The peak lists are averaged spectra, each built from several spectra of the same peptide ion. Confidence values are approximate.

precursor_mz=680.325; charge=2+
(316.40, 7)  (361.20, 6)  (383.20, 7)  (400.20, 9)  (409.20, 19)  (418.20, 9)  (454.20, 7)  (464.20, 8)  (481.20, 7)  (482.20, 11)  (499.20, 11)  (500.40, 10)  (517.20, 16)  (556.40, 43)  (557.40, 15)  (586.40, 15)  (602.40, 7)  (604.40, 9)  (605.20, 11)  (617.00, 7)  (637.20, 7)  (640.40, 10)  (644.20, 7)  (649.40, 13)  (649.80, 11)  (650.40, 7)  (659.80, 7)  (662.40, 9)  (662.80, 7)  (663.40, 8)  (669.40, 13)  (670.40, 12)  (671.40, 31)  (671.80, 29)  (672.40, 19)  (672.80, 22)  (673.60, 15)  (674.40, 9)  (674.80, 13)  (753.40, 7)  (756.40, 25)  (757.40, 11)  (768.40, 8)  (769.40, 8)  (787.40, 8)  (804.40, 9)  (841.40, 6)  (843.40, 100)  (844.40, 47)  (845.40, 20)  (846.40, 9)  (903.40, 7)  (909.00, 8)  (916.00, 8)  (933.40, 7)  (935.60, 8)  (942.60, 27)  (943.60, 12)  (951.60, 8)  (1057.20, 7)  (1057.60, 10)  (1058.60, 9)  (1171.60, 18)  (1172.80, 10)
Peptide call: TSNDVSSIFFDK
Assignment confidence: 99%
PTMs: none | Elemental formula: C60H90N14O22 | Matched intensity: 54% | Cleavages seen: 8 of 11 | Order not fixed by the main ion series: T1-S2, F10-K12
Assignments: {"b4-H2O": 400.20, "y3": 409.20, "b4": 418.20, "b5-H2O": 499.20, "b5": 517.20, "y4": 556.40, "y4 M+1": 557.40, "y10 2+ or b6-H2O": 586.40, "b6": 604.40, "y5": 669.40, "p-H2O 2+": 671.40, "y6": 756.40, "y6 M+1": 757.40, "b8-NH3": 787.40, "b8": 804.40, "y7": 843.40, "y7 M+1": 844.40, "b9-H2O": 933.40, "y8": 942.60, "y8 M+1": 943.60, "b9": 951.60, "y9": 1057.60, "y10": 1171.60}

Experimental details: The sample derives from Danio rerio. The technique used to fragment the peptides was CID. The fragment scans are low resolution (about ±0.5 m/z).